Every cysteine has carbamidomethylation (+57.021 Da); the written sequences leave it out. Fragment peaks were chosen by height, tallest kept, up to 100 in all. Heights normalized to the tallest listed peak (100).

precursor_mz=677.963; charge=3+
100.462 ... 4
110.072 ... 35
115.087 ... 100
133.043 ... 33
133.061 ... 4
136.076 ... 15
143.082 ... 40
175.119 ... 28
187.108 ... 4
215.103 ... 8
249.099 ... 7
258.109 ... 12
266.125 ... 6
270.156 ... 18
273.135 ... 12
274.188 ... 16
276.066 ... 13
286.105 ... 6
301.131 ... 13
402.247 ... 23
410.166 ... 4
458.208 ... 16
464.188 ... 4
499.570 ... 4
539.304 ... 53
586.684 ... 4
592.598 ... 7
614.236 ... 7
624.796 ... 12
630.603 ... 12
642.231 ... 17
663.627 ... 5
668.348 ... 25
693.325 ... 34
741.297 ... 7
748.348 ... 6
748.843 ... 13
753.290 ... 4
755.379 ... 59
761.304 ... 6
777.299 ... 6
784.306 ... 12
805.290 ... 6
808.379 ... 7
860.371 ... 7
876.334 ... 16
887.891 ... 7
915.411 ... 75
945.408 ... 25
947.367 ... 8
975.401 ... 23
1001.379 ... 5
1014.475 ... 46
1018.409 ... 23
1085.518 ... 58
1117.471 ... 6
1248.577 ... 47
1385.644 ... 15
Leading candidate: (carb)-VDCTQHYAVCSEHQVR, probability 0.85
Modifications: carbamylation on the N-terminus
Elemental formula: C82H126N28O29S2
Calculated monoisotopic mass: 2030.8687 Da
Explained intensity: 85%
Backbone bonds with an ion: 13 of 15
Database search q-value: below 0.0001
From protein: Thioredoxin domain-containing protein 5 (Txndc5, Q91W90)
Protein's organism: Mus musculus
Stretches of unproven order: C3-Q5
Fragment ions: 110.072 = immonium H, 115.087 = a(1), 133.043 = immonium C(cam), 136.076 = immonium Y, 143.082 = b(1), 175.119 = y(1), 258.109 = b(2), 266.125 = QH internal, 270.156 = y(4)^2+, 273.135 = HY-CO internal, 274.188 = y(2), 276.066 = DC internal, 301.131 = HY internal, 402.247 = y(3), 458.208 = y(7)^2+, 539.304 = y(4), 624.796 = y(10)^2+, 630.603 = y(15)^3+, 668.348 = y(5), 693.325 = y(11)^2+, 748.348 = y(12)-H2O^2+, 748.843 = y(12)-NH3^2+, 755.379 = y(6), 784.306 = b(6), 887.891 = y(14)^2+, 915.411 = y(7), 945.408 = y(15)^2+, 947.367 = b(7), 1001.379 = b(8)-NH3, 1014.475 = y(8), 1018.409 = b(8), 1085.518 = y(9), 1117.471 = b(9), 1248.577 = y(10), 1385.644 = y(11)

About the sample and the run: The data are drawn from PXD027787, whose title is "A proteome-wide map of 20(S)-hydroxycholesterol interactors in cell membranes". The material is from Mus musculus. Recorded for this sample: strain: NIH3T3; material: cell lysate; extract: biotinylated 20(S)-hydroxycholesterol probe pulldown. The peptides result from digestion with trypsin. Fragmentation type: HCD.